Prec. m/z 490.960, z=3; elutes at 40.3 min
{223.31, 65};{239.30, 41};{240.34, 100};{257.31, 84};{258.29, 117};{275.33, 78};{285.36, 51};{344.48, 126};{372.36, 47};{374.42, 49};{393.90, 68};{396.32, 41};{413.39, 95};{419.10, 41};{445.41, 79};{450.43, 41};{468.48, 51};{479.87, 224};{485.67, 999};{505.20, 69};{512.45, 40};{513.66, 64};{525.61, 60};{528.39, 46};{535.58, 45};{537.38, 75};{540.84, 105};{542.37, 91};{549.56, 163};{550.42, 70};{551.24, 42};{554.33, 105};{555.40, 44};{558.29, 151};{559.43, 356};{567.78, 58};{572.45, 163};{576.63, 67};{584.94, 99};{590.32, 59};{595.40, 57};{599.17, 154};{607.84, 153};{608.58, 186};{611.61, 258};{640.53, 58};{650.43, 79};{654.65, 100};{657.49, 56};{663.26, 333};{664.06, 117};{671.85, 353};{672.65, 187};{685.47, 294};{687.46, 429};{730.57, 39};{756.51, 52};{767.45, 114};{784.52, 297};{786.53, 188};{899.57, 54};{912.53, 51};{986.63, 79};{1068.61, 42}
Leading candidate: KQDLSLVKNAVQK
Certainty: 0.99
Monoisotopic mass: 1469.8566 Da
Explained intensity: 52%
From protein: V-type proton ATPase subunit E 1 (ATP6V1E1, A0A6J0TB53)
Location: 138-150
Measured neutral mass: 1469.858 Da
Assigned peaks:
m/z 223.31: y4^2+
m/z 239.30: b2-H2O
m/z 257.31: b2 or y2-H2O
m/z 258.29: y2-NH3
m/z 275.33: y2
m/z 344.48: y6^2+
m/z 372.36: b3
m/z 374.42: y3
m/z 393.90: y7^2+
m/z 445.41: y4
m/z 450.43: y8^2+
m/z 542.37: y5-NH3
m/z 549.56: b10^2+
m/z 554.33: b5-H2O
m/z 559.43: y5
m/z 572.45: b5
m/z 599.17: b11^2+ or y11-H2O^2+
m/z 607.84: y11^2+
m/z 663.26: b12^2+
m/z 671.85: y12^2+
m/z 685.47: b6
m/z 687.46: y6
m/z 767.45: b7-NH3
m/z 784.52: b7
m/z 786.53: y7
m/z 899.57: y8
m/z 912.53: b8
m/z 986.63: y9

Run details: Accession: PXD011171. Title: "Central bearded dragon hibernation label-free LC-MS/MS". The biological source of the sample is Pogona vitticeps. Proteolytic enzyme: trypsin. The mass spectrometer used for acquisition was Orbitrap Fusion Lumos. Fragment masses are of low resolution, good to about 0.5 m/z.